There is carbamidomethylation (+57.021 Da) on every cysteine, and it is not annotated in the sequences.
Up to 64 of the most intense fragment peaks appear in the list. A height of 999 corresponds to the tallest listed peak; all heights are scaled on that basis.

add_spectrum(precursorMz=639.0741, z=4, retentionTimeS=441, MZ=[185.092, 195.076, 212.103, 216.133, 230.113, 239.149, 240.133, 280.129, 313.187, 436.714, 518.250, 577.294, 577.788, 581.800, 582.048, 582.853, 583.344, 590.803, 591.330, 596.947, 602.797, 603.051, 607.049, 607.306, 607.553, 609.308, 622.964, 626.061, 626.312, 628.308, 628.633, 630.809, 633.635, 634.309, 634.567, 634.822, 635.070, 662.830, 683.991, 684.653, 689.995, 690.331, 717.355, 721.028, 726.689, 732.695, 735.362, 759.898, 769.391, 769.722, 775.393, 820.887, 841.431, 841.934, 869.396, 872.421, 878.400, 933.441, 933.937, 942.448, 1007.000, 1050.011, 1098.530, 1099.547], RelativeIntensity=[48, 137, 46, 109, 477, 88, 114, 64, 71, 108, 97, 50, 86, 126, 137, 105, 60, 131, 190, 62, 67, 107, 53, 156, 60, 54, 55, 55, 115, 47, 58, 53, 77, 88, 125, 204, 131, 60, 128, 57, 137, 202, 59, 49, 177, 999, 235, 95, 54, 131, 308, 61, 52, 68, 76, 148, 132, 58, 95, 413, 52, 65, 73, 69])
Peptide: TQKPSKPFHRSSHYHTSREDK
Confidence: 90%
Could also be: -
Elemental formula: C110H169N37O34
Monoisotopic mass: 2552.2633 Da
Matched intensity: 57%
Organism: Homo sapiens
Observed mass: 2552.267 Da
Assigned peaks: 732.695 -> y18+++, 230.113 -> b2, 942.448 -> y15++, 775.393 -> y19+++, 735.362 -> y6, 634.822 -> precursor-NH3++++, 872.421 -> y7, 582.048 -> y19++++ 13C, 635.070 -> precursor-NH3++++ 13C, 581.800 -> y19++++, 634.567 -> precursor-H2O++++, 216.133 -> SK internal, 436.714 -> y7++, 518.250 -> y8++, 933.937 -> y15-NH3++, 759.898 -> b13++, 634.309 -> y5, 1098.530 -> y18++, 313.187 -> KPS internal, 841.934 -> b14++ 13C, 1050.011 -> y17++, 717.355 -> y6-H2O, 628.633 -> y15+++, 933.441 -> y15-H2O++, 841.431 -> b14++, 185.092 -> PS internal, 212.103 -> b2-H2O

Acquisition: organism=Homo sapiens. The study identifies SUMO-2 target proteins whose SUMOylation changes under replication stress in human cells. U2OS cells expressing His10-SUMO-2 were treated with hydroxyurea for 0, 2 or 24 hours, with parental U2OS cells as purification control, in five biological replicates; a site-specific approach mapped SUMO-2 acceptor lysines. Sample details: strain: U2OS; treatment: hydroxyurea; time: 24 h; extract: His10-SUMO-2 conjugate purification (denaturing). Protein cleavage by trypsin. Fragmentation: HCD.